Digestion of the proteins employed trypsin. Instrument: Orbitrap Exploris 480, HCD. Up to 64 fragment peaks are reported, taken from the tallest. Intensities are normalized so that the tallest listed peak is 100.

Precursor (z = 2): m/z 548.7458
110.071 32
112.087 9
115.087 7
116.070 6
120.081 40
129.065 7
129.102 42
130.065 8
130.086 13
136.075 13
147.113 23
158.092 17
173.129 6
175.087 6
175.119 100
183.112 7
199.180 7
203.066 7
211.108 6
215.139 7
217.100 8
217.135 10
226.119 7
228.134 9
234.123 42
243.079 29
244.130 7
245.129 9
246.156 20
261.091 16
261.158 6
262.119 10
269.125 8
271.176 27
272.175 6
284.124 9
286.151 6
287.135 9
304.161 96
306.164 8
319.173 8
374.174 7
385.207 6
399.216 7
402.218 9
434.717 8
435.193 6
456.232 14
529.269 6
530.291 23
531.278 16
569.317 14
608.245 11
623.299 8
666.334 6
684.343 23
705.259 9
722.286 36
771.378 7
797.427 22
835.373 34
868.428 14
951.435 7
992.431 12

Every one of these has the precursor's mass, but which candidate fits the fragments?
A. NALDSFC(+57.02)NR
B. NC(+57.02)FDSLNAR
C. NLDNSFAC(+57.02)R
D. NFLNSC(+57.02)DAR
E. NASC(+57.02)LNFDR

D. Matches among the b and y ions: 1 for A, 2 for B, 2 for C, 6 for D and 1 for E.

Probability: 0.99
Marked peaks:
  175.119 y1
  234.123 a2
  120.081 immonium F
  722.286 y6
  835.373 y7
  246.156 y2
  158.092 y1-NH3
  608.245 y5
  262.119 b2
  112.087 immonium R-NH3
  705.259 y6-NH3